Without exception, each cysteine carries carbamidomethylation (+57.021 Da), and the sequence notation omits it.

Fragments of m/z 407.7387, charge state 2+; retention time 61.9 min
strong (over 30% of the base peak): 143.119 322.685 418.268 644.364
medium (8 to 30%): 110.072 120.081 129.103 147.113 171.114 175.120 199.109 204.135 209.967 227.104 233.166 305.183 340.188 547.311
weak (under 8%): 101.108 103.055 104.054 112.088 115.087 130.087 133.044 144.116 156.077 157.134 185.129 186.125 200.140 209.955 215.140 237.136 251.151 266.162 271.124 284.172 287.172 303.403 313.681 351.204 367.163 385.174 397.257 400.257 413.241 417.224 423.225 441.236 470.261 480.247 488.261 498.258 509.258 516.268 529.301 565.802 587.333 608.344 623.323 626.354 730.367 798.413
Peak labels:
y1+ +K	147.113
y2+ +G	204.135
y3+ +T	305.183
y4+ +L	418.268
y5+ +E	547.311
y6+ +P	644.364
y6++	322.685
b2+ +AV	171.114
y1-H2O+	129.103
y1-NH3+	130.087
y2-H2O+	186.125
y3-H2O+	287.172
y4-H2O+	400.257
y5-H2O+	529.301
y6-H2O+	626.354
y6-H2O++	313.681
a2+	143.119
int(PE-CO)	199.109
int(LT)	215.140
int(PE)	227.104
int(PEL)	340.188
int(PELT)	441.236
int(PELTG)	498.258
immonium K	101.108
Sequence: AVPELTGK
Reliability: 99%
Other candidates: none
PTMs: none
Monoisotopic mass: 813.4596 Da
Mass error: +4.0 ppm
Share of listed intensity explained: 76%
Bond coverage: 6 of 7
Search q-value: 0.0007
Source protein: LD07532p (wal, Q7KLW5)
Residues: 332-339
Precursor neutral mass: 813.463 Da
Residues whose order the peaks leave open: A1-V2

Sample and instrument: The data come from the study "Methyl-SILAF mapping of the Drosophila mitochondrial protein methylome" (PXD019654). The biological material was derived from Drosophila melanogaster. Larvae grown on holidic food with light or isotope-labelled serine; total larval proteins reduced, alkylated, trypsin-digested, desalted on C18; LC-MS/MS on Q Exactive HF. The protease here was trypsin. For these spectra the fragmentation method was HCD.